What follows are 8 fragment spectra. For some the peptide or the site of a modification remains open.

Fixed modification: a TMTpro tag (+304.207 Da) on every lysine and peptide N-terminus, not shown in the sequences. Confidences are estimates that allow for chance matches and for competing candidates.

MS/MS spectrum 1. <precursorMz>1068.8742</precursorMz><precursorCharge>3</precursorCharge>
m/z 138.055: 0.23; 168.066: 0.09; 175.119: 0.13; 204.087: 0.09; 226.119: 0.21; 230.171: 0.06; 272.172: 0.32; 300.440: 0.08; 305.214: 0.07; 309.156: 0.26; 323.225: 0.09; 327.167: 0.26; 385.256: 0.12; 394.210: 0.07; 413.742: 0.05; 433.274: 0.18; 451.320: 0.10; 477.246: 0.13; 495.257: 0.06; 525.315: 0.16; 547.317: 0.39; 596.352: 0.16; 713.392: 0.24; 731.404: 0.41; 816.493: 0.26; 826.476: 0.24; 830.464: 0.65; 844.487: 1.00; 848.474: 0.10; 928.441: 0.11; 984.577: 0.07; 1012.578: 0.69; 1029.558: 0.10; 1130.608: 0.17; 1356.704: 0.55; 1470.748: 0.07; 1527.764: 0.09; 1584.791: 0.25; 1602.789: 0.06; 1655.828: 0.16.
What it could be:
  QNPSLPAPQTLAGGNPETAQPHAGT(ph)LPR (0.99)
Peak assignments:
m/z 138.055: 0.23 (?); 168.066: 0.09 (?); 175.119: 0.13 (y1); 204.087: 0.09 (?); 226.119: 0.21 (internal-PQ); 230.171: 0.06 (?); 272.172: 0.32 (y2); 300.440: 0.08 (?); 305.214: 0.07 (tag ion); 309.156: 0.26 (internal-PQT-H2O); 323.225: 0.09 (?); 327.167: 0.26 (internal-PQT); 385.256: 0.12 (y3); 394.210: 0.07 (internal-PAPQ); 413.742: 0.05 (?); 433.274: 0.18 (b1); 451.320: 0.10 (?); 477.246: 0.13 (?); 495.257: 0.06 (internal-PAPQT); 525.315: 0.16 (y5-H3PO4); 547.317: 0.39 (b2); 596.352: 0.16 (y6-H3PO4); 713.392: 0.24 (b4-H2O); 731.404: 0.41 (b4); 816.493: 0.26 (a5); 826.476: 0.24 (b5-H2O); 830.464: 0.65 (y8-H3PO4); 844.487: 1.00 (b5); 848.474: 0.10 (?); 928.441: 0.11 (y8); 984.577: 0.07 (a7); 1012.578: 0.69 (b7); 1029.558: 0.10 (y10-H3PO4); 1130.608: 0.17 (y11-H3PO4); 1356.704: 0.55 (y13-H3PO4); 1470.748: 0.07 (y14-H3PO4); 1527.764: 0.09 (y15-H3PO4); 1584.791: 0.25 (y16-H3PO4); 1602.789: 0.06 (?); 1655.828: 0.16 (y17-H3PO4).

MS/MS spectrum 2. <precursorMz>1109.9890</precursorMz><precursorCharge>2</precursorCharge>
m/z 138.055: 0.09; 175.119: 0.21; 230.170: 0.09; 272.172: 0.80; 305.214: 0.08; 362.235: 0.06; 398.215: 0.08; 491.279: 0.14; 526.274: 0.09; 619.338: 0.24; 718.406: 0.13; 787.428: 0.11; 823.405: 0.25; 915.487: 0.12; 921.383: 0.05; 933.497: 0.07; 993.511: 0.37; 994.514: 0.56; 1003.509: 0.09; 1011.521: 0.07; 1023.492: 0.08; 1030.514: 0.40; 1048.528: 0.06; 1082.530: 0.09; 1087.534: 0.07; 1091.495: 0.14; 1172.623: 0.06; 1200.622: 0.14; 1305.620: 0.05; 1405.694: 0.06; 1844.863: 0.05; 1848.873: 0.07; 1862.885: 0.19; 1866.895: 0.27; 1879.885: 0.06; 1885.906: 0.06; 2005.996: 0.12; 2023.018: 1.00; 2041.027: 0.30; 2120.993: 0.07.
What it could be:
  GEQVS(ph)QN(deam)GLPAEQGS(ph)PR (0.90)
Peak assignments:
m/z 138.055: 0.09 (?); 175.119: 0.21 (y1); 230.170: 0.09 (?); 272.172: 0.80 (y2); 305.214: 0.08 (tag ion); 362.235: 0.06 (b1); 398.215: 0.08 (y4-H3PO4); 491.279: 0.14 (b2); 526.274: 0.09 (y5-H3PO4); 619.338: 0.24 (b3); 718.406: 0.13 (b4); 787.428: 0.11 (b5-H3PO4); 823.405: 0.25 (y8-H3PO4); 915.487: 0.12 (b6-H3PO4); 921.383: 0.05 (y8); 933.497: 0.07 (?); 993.511: 0.37 (y10-H3PO4); 994.514: 0.56 (?); 1003.509: 0.09 (?); 1011.521: 0.07 (?); 1023.492: 0.08 (?); 1030.514: 0.40 (b7-H3PO4); 1048.528: 0.06 (?); 1082.530: 0.09 (?); 1087.534: 0.07 (b8-H3PO4); 1091.495: 0.14 (y10); 1172.623: 0.06 (?); 1200.622: 0.14 (b9-H3PO4); 1305.620: 0.05 (?); 1405.694: 0.06 (?); 1844.863: 0.05 (?); 1848.873: 0.07 (?); 1862.885: 0.19 (?); 1866.895: 0.27 (?); 1879.885: 0.06 (?); 1885.906: 0.06 (?); 2005.996: 0.12 (?); 2023.018: 1.00 (?); 2041.027: 0.30 (?); 2120.993: 0.07 (?).

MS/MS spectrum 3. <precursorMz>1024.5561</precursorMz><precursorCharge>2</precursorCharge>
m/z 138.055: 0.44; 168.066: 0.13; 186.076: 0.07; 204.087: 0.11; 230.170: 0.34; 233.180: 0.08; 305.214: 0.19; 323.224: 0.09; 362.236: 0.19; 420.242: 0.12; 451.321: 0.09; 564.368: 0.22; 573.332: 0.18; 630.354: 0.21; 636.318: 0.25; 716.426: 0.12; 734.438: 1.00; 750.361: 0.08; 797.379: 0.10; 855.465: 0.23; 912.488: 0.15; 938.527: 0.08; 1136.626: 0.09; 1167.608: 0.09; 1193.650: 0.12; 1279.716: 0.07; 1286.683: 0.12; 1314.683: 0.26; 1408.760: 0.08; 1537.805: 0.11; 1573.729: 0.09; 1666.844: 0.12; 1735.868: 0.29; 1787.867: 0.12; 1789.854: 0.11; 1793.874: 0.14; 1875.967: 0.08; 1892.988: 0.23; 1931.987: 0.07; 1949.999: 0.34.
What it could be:
  GPNGPQGPTGFP(ox)GP(ox)K (0.75)
Peak assignments:
m/z 138.055: 0.44 (?); 168.066: 0.13 (?); 186.076: 0.07 (?); 204.087: 0.11 (?); 230.170: 0.34 (?); 233.180: 0.08 (?); 305.214: 0.19 (tag ion); 323.224: 0.09 (?); 362.236: 0.19 (b1); 420.242: 0.12 (?); 451.321: 0.09 (y1); 564.368: 0.22 (y2); 573.332: 0.18 (b3); 630.354: 0.21 (b4); 636.318: 0.25 (?); 716.426: 0.12 (y4-H2O); 734.438: 1.00 (y4); 750.361: 0.08 (?); 797.379: 0.10 (?); 855.465: 0.23 (b6); 912.488: 0.15 (b7); 938.527: 0.08 (y6); 1136.626: 0.09 (y8); 1167.608: 0.09 (b10); 1193.650: 0.12 (y9); 1279.716: 0.07 (?); 1286.683: 0.12 (a11); 1314.683: 0.26 (b11); 1408.760: 0.08 (?); 1537.805: 0.11 (?); 1573.729: 0.09 (?); 1666.844: 0.12 (?); 1735.868: 0.29 (?); 1787.867: 0.12 (?); 1789.854: 0.11 (?); 1793.874: 0.14 (?); 1875.967: 0.08 (?); 1892.988: 0.23 (?); 1931.987: 0.07 (?); 1949.999: 0.34 (?).

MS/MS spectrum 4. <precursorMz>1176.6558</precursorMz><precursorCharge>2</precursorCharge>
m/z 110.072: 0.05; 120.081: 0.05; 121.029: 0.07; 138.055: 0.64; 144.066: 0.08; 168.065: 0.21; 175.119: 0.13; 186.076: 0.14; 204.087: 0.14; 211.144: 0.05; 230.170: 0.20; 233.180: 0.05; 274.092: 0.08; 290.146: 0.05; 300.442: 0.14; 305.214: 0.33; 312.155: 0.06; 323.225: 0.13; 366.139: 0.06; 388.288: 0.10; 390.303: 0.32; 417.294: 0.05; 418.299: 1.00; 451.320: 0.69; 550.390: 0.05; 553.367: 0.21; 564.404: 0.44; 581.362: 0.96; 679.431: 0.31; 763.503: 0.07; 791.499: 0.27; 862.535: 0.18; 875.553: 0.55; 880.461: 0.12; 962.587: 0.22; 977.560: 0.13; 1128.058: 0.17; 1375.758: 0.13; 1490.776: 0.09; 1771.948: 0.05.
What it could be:
  LYPIAN(deam)GNNQSPVDIK (0.99)
Peak assignments:
m/z 110.072: 0.05 (?); 120.081: 0.05 (?); 121.029: 0.07 (?); 138.055: 0.64 (?); 144.066: 0.08 (?); 168.065: 0.21 (?); 175.119: 0.13 (?); 186.076: 0.14 (?); 204.087: 0.14 (?); 211.144: 0.05 (internal-PI); 230.170: 0.20 (?); 233.180: 0.05 (?); 274.092: 0.08 (?); 290.146: 0.05 (?); 300.442: 0.14 (?); 305.214: 0.33 (tag ion); 312.155: 0.06 (internal-PVD); 323.225: 0.13 (?); 366.139: 0.06 (?); 388.288: 0.10 (?); 390.303: 0.32 (a1); 417.294: 0.05 (?); 418.299: 1.00 (b1); 451.320: 0.69 (y1); 550.390: 0.05 (?); 553.367: 0.21 (a2); 564.404: 0.44 (y2); 581.362: 0.96 (b2); 679.431: 0.31 (y3); 763.503: 0.07 (a4); 791.499: 0.27 (b4); 862.535: 0.18 (b5); 875.553: 0.55 (y5); 880.461: 0.12 (?); 962.587: 0.22 (y6); 977.560: 0.13 (b6); 1128.058: 0.17 (?); 1375.758: 0.13 (y10); 1490.776: 0.09 (y11); 1771.948: 0.05 (y14).

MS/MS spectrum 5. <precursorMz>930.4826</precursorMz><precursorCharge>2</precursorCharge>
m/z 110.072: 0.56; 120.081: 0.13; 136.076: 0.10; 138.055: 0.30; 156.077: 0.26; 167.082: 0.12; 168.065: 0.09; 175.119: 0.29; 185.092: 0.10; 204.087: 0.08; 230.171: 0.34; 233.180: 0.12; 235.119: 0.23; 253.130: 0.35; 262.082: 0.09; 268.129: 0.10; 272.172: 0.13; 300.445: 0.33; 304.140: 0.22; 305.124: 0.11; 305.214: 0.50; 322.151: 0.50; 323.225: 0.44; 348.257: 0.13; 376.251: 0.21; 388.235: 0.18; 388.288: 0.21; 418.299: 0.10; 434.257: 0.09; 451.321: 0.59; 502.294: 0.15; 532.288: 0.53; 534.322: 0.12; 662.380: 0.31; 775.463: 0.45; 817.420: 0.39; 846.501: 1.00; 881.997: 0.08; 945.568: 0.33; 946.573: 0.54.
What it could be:
  AASQLAVPSTPLS(ph)PH (0.95)
Peak assignments:
m/z 110.072: 0.56 (imm(H)); 120.081: 0.13 (?); 136.076: 0.10 (?); 138.055: 0.30 (?); 156.077: 0.26 (y1); 167.082: 0.12 (internal-PS-H2O); 168.065: 0.09 (?); 175.119: 0.29 (?); 185.092: 0.10 (internal-PS); 204.087: 0.08 (?); 230.171: 0.34 (?); 233.180: 0.12 (?); 235.119: 0.23 (y2-H2O); 253.130: 0.35 (y2); 262.082: 0.09 (?); 268.129: 0.10 (?); 272.172: 0.13 (?); 300.445: 0.33 (?); 304.140: 0.22 (?); 305.124: 0.11 (?); 305.214: 0.50 (tag ion); 322.151: 0.50 (y3-H3PO4); 323.225: 0.44 (?); 348.257: 0.13 (a1); 376.251: 0.21 (b1); 388.235: 0.18 (?); 388.288: 0.21 (?); 418.299: 0.10 (?); 434.257: 0.09 (?); 451.321: 0.59 (?); 502.294: 0.15 (?); 532.288: 0.53 (y5-H3PO4); 534.322: 0.12 (b3); 662.380: 0.31 (b4); 775.463: 0.45 (b5); 817.420: 0.39 (y8-H3PO4); 846.501: 1.00 (b6); 881.997: 0.08 (?); 945.568: 0.33 (b7); 946.573: 0.54 (?).

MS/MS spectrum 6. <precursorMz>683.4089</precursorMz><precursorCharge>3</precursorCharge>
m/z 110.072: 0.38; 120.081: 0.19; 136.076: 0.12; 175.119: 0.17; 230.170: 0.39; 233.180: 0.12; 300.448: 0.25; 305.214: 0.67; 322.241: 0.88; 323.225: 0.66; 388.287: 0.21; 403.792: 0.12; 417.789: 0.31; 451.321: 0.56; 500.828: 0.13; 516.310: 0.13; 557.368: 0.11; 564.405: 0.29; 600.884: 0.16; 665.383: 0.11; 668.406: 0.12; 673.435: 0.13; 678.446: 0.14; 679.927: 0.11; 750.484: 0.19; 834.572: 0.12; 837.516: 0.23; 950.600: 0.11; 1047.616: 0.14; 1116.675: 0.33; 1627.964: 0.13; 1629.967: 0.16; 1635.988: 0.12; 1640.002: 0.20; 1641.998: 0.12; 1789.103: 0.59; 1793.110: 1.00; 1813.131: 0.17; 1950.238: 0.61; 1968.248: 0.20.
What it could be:
  PKPS(ph)ISWLK (0.99)
Peak assignments:
m/z 110.072: 0.38 (?); 120.081: 0.19 (?); 136.076: 0.12 (?); 175.119: 0.17 (?); 230.170: 0.39 (?); 233.180: 0.12 (?); 300.448: 0.25 (?); 305.214: 0.67 (tag ion); 322.241: 0.88 (?); 323.225: 0.66 (?); 388.287: 0.21 (?); 403.792: 0.12 (?); 417.789: 0.31 (b2²⁺); 451.321: 0.56 (y1); 500.828: 0.13 (b4-H3PO4²⁺); 516.310: 0.13 (?); 557.368: 0.11 (b5-H3PO4²⁺); 564.405: 0.29 (y2); 600.884: 0.16 (b6-H3PO4²⁺); 665.383: 0.11 (?); 668.406: 0.12 (?); 673.435: 0.13 (?); 678.446: 0.14 (?); 679.927: 0.11 (?); 750.484: 0.19 (y3); 834.572: 0.12 (b2); 837.516: 0.23 (y4); 950.600: 0.11 (y5); 1047.616: 0.14 (?); 1116.675: 0.33 (y7-H3PO4); 1627.964: 0.13 (?); 1629.967: 0.16 (?); 1635.988: 0.12 (?); 1640.002: 0.20 (?); 1641.998: 0.12 (?); 1789.103: 0.59 (?); 1793.110: 1.00 (?); 1813.131: 0.17 (?); 1950.238: 0.61 (?); 1968.248: 0.20 (?).

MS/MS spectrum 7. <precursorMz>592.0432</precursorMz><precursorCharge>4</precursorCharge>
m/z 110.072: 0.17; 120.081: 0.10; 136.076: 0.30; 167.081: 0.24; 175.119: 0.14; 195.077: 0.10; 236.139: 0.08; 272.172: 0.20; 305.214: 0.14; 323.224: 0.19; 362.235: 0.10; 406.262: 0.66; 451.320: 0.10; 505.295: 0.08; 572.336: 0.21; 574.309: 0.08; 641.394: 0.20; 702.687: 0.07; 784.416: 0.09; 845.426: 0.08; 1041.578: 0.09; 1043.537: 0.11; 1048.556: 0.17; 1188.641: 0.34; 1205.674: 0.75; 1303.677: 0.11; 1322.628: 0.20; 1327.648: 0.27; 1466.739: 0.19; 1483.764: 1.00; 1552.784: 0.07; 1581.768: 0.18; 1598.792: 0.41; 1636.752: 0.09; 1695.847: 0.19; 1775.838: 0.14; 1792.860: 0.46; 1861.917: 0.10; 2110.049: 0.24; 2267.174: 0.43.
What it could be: no confident match

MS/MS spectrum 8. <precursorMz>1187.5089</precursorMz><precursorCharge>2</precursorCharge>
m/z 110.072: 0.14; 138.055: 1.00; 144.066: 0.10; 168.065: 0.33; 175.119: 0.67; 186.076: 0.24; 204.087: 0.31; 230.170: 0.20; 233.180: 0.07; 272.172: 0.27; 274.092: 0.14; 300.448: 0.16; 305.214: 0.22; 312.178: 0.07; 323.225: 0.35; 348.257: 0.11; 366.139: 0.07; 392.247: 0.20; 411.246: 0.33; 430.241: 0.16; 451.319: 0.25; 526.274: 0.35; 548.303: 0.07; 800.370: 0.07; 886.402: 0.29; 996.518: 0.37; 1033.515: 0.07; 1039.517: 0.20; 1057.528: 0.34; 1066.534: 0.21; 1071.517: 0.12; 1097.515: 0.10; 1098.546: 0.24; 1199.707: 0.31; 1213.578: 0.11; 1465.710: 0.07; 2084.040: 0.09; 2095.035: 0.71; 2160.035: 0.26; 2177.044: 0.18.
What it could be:
  SSS(ph)M(ox)S(ph)SIDLVSASDDVHR as its M+1 isotope (0.25)
  SSS(ph)M(ox)SS(ph)IDLVSASDDVHR as its M+1 isotope (0.20)
  SS(ph)SM(ox)S(ph)SIDLVSASDDVHR as its M+1 isotope (0.15)
  SS(ph)SM(ox)SS(ph)IDLVSASDDVHR as its M+1 isotope (0.15)
Positional isomers that this scan does not fully resolve.
Peak assignments under the best match:
m/z 110.072: 0.14 (imm(H)); 138.055: 1.00 (?); 144.066: 0.10 (?); 168.065: 0.33 (?); 175.119: 0.67 (y1); 186.076: 0.24 (?); 204.087: 0.31 (?); 230.170: 0.20 (?); 233.180: 0.07 (?); 272.172: 0.27 (?); 274.092: 0.14 (?); 300.448: 0.16 (?); 305.214: 0.22 (tag ion); 312.178: 0.07 (y2); 323.225: 0.35 (?); 348.257: 0.11 (?); 366.139: 0.07 (?); 392.247: 0.20 (b1); 411.246: 0.33 (y3); 430.241: 0.16 (?); 451.319: 0.25 (?); 526.274: 0.35 (y4); 548.303: 0.07 (b3-H3PO4); 800.370: 0.07 (?); 886.402: 0.29 (y8); 996.518: 0.37 (?); 1033.515: 0.07 (?); 1039.517: 0.20 (?); 1057.528: 0.34 (?); 1066.534: 0.21 (?); 1071.517: 0.12 (?); 1097.515: 0.10 (?); 1098.546: 0.24 (y10); 1199.707: 0.31 (?); 1213.578: 0.11 (y11); 1465.710: 0.07 (?); 2084.040: 0.09 (?); 2095.035: 0.71 (?); 2160.035: 0.26 (?); 2177.044: 0.18 (?).

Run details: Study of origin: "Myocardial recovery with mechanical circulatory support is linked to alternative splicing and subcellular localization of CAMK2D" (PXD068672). Source organism: Homo sapiens. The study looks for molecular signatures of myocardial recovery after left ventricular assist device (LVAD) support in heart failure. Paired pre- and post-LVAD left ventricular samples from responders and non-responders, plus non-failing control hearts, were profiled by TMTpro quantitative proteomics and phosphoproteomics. Peptides were produced with trypsin as the protease. Acquired on Q Exactive HF-X. Processing: isotope clusters collapsed and converted to charge 1; other peaks left as measured.